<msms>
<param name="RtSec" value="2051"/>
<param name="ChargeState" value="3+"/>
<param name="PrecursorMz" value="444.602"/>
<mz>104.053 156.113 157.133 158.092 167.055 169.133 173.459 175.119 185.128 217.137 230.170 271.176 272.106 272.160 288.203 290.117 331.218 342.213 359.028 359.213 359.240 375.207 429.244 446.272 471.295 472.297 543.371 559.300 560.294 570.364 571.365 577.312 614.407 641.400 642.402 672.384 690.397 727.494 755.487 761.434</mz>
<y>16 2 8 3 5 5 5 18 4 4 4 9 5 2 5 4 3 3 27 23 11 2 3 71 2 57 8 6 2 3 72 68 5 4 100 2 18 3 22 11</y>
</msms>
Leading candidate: [TMT6plex]-ELVALMSAIR (0.99)
PTMs: a TMT 6/10/11-plex tag on the N-terminus; Formula: C56[13C]4H107N14[15N]O16S; Cleavages seen: 9 of 9; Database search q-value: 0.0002; Organism: Homo sapiens; Stretches of unproven order: none
Ion assignments:
mz,ion
175.119,y(1)
288.203,y(2)
359.240,y(3)
446.272,y(4)
577.312,y(5)
690.397,y(6)
761.434,y(7)
359.213,b(1)
472.297,b(2)
571.365,b(3)
642.402,b(4)
755.487,b(5)
158.092,y(1)-NH3
271.176,y(2)-NH3
342.213,y(3)-NH3
429.244,y(4)-NH3
559.300,y(5)-H2O
672.384,y(6)-H2O
331.218,a(1)
543.371,a(3)
614.407,a(4)
727.494,a(5)
157.133,int AL-CO
185.128,int AL
272.106,int MSA-H2O
272.160,int SAI
290.117,int MSA
104.053,Imm-M
230.170,tag ion

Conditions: Sampled organism(s): Homo sapiens. Recorded for this sample: material: sperm from semen; clinical group: normal. Digestion enzyme: trypsin. Mass spectrometer: Orbitrap Fusion. Fragmentation method: HCD.